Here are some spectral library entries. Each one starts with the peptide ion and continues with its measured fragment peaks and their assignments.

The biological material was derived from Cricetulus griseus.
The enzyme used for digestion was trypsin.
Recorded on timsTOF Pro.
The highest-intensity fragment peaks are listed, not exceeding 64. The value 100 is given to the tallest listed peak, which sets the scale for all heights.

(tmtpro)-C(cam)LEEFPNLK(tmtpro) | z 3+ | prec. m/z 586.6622
> 101.076, 2
> 110.069, 3
> 116.016, 4
> 120.082, 88 "Imm-F"
> 141.105, 3
> 153.105, 3
> 161.626, 3
> 167.083, 12
> 177.070, 2
> 183.113, 3
> 203.094, 3
> 205.103, 7
> 229.144, 3
> 230.173, 2
> 233.188, 3
> 253.242, 55
> 255.250, 88
> 259.095, 5
> 259.265, 79
> 261.270, 82
> 263.276, 100
> 267.288, 97
> 271.144, 7
> 277.170, 4
> 305.211, 4
> 315.209, 2
> 355.328, 2
> 367.210, 4
> 374.246, 10
> 399.274, 2
> 416.301, 4
> 423.110, 3
> 434.262, 2
> 437.246, 3 "a1+"
> 451.320, 20 "y1+"
> 465.245, 35 "b1+"
> 485.293, 3
> 487.326, 4
> 550.331, 9 "a2+"
> 563.354, 2
> 564.404, 15 "y2+"
> 578.328, 22 "b2+"
> 580.348, 7
> 631.392, 2
> 644.391, 4
> 661.418, 13 "y3-NH3+"
> 673.379, 2
> 678.445, 19 "y3+"
> 679.379, 6 "a3+"
> 689.418, 4
> 706.389, 11
> 707.368, 39 "b3+"
> 710.373, 2
> 724.401, 2
> 758.475, 2 "y4-NH3+"
> 774.500, 3
> 775.499, 24 "y4+"
> 808.417, 14 "a4+"
> 810.422, 3
> 836.413, 51 "b4+"
> 937.474, 4
> 955.491, 7
> 982.481, 2
> 1222.764, 3
Reliability: almost certain, 99%